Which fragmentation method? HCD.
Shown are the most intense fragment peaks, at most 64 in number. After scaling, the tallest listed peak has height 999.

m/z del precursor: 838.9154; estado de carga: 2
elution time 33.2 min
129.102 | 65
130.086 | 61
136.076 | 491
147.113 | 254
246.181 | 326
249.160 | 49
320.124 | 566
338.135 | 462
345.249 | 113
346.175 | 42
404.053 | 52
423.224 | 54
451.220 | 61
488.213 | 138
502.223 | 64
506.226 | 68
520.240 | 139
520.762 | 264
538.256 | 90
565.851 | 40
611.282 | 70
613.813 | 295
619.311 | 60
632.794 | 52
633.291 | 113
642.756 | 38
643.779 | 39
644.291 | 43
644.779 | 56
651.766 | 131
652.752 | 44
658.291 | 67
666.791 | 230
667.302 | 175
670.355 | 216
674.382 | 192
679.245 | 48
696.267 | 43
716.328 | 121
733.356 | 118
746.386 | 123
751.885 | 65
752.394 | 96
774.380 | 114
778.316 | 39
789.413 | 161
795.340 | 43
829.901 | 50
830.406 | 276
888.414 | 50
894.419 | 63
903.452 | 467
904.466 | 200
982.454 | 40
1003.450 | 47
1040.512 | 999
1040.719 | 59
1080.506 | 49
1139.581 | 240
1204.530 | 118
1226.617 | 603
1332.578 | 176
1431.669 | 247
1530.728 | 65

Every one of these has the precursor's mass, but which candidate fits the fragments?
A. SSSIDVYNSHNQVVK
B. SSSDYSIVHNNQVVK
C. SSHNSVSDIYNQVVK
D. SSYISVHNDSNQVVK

SSYISVHNDSNQVVK, labeled D. How many b and y ions match? 10 for A, 10 for B, 10 for C and 26 for D.

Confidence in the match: 99%
Fragment assignments: 147.113 [y1], 246.181 [y2], 345.249 [y3], 674.382 [y6], 789.413 [y7], 903.452 [y8], 1040.512 [y9], 520.762 [y9++], 1139.581 [y10], 1226.617 [y11], 613.813 [y11++], 670.355 [y12++], 751.885 [y13++], 338.135 [b3], 451.220 [b4], 538.256 [b5], 774.380 [b7], 888.414 [b8], 1003.450 [b9], 502.223 [b9++], 1204.530 [b11], 1332.578 [b12], 666.791 [b12++], 1431.669 [b13], 716.328 [b13++], 1530.728 [b14], 129.102 [y1-H2O], 130.086 [y1-NH3], 320.124 [b3-H2O], 520.240 [b5-H2O], 619.311 [b6-H2O], 658.291 [b12-NH3++], 423.224 [a4], 746.386 [a7], 829.901 [p-H2O++], 830.406 [p-NH3++], 136.076 [imm(Y)], 752.394 [y13++ iso1]